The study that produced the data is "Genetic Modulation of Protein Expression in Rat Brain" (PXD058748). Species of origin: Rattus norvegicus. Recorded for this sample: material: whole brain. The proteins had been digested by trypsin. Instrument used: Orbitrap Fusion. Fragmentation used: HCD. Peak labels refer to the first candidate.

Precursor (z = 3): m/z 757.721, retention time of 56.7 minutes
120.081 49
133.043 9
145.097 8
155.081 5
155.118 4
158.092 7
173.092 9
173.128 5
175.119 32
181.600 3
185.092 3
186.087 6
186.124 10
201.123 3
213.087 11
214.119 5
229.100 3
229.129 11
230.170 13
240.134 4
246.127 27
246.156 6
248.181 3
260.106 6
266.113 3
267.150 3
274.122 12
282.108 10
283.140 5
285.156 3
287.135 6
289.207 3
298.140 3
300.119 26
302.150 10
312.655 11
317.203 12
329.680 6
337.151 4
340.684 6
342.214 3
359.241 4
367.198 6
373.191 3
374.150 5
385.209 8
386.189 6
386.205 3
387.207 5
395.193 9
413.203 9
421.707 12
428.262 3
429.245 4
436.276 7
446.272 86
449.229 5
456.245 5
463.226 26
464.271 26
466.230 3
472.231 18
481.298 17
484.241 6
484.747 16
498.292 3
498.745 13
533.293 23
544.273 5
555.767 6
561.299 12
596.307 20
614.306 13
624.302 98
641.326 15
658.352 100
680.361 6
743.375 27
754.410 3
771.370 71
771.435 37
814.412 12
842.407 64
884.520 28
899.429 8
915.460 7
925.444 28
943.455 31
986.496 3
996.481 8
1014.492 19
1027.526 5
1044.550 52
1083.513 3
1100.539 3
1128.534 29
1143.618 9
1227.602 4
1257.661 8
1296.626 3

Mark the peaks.
175.12 -> y1 +R, 246.16 -> y2 +A, 359.24 -> y3 +L, 446.27 -> y4 +S, 561.30 -> y5 +D, 658.35 -> y6 +P, 329.68 -> y6²⁺, 771.44 -> y7 +L, 884.52 -> y8 +L, 1044.55 -> y9 +C[+57.0215], 1143.62 -> y10 +V, 1257.66 -> y11 +N, 317.20 -> b1 +[+229.1629]-S, 464.27 -> b2 +F, 624.30 -> b3 +C[+57.0215], 771.37 -> b4 +F, 842.41 -> b5 +A, 943.46 -> b6 +T, 1014.49 -> b7 +A, 1128.53 -> b8 +N, 1227.60 -> b9 +V, 158.09 -> y1-NH3, 229.13 -> y2-NH3, 342.21 -> y3-NH3, 428.26 -> y4-H2O, 429.25 -> y4-NH3, 544.27 -> y5-NH3, 641.33 -> y6-NH3, 754.41 -> y7-NH3, 1027.53 -> y9-NH3, 925.44 -> b6-H2O, 996.48 -> b7-H2O, 289.21 -> a1, 436.28 -> a2, 596.31 -> a3, 743.38 -> a4, 814.41 -> a5, 915.46 -> a6, 986.50 -> a7, 1100.54 -> a8, 145.10 -> internal AT-CO, 155.08 -> internal AT-H2O, 173.09 -> internal AT, 173.13 -> internal SL-CO, 185.09 -> internal PD-CO, 186.09 -> internal AN, 186.12 -> internal NV-CO, 201.12 -> internal SL, 213.09 -> internal PD, 214.12 -> internal NV, 246.13 -> internal C[+57.0215]L-CO, 260.11 -> internal VC[+57.0215], 274.12 -> internal C[+57.0215]L, 282.11 -> internal PDS-H2O, 285.16 -> internal ANV, 287.14 -> internal TAN, 300.12 -> internal PDS, 373.19 -> internal VC[+57.0215]L, 374.15 -> internal NVC[+57.0215], 386.21 -> internal TANV, 387.21 -> internal C[+57.0215]LL, 413.20 -> internal LPDS, 484.24 -> internal PDSLA, 120.08 -> F immonium, 133.04 -> C(cam) immonium, 230.17 -> cleaved tag

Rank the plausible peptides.
[+229.1629]-SFC[+57.0215]FATANVC[+57.0215]LLPDSLAR (very strong)

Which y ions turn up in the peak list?
y1, y2, y3, y4, y5, y6, y7, y8, y9, y10 and y11.

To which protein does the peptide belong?
Sphingomyelin phosphodiesterase 3 (Smpd3, O35049), residues 123 to 140.